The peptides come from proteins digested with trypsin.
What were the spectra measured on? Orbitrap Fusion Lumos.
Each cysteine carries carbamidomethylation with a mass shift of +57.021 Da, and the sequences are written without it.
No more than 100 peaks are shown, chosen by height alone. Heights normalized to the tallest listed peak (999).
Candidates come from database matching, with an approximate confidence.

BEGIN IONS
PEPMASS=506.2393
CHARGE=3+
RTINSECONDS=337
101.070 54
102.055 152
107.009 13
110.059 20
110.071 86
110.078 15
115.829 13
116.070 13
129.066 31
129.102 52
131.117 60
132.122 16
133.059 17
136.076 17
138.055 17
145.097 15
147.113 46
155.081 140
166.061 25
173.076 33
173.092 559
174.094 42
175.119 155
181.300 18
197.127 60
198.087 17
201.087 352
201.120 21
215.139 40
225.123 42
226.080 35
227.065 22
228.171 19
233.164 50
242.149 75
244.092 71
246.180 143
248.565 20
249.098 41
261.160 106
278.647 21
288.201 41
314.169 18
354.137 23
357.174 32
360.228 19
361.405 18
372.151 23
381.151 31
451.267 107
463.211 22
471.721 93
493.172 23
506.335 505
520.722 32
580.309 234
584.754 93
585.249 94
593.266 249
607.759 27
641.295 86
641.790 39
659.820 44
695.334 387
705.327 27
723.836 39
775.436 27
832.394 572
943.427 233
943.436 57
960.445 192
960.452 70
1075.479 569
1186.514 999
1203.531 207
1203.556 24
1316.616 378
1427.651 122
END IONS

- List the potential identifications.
  AEIQDQHDEYIR
Confidence in the match: almost certain

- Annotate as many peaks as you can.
  1186.514 -> y9-NH3; 832.394 -> y6; 1075.479 -> y8; 173.092 -> a2; 695.334 -> y5; 1316.616 -> y10; 201.087 -> b2; 593.266 -> y9-H2O++; 580.309 -> y4; 943.427 -> y7-NH3; 1203.531 -> y9; 175.119 -> y1; 102.055 -> imm. E; 1427.651 -> y11-H2O; 451.267 -> y3; 471.721 -> y7-H2O++; 110.071 -> imm. H; 242.149 -> int(IQ); 244.092 -> int(QD); 960.452 -> y7; 101.070 -> imm. Q; 174.094 -> a2 13C; 288.201 -> y2; 357.174 -> int(IQD); 381.151 -> int(DQH); 372.151 -> int(QDQ); 314.169 -> b3; 136.076 -> imm. Y

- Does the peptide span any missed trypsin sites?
  Missed cleavages: none.

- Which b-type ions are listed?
  b2 and b3.

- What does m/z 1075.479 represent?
  It is y8 at m/z 1075.479: the last 8 residues (DQHDEYIR), charge 1+.

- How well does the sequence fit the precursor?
  +0.5 ppm, based on a calculated m/z of 506.2391.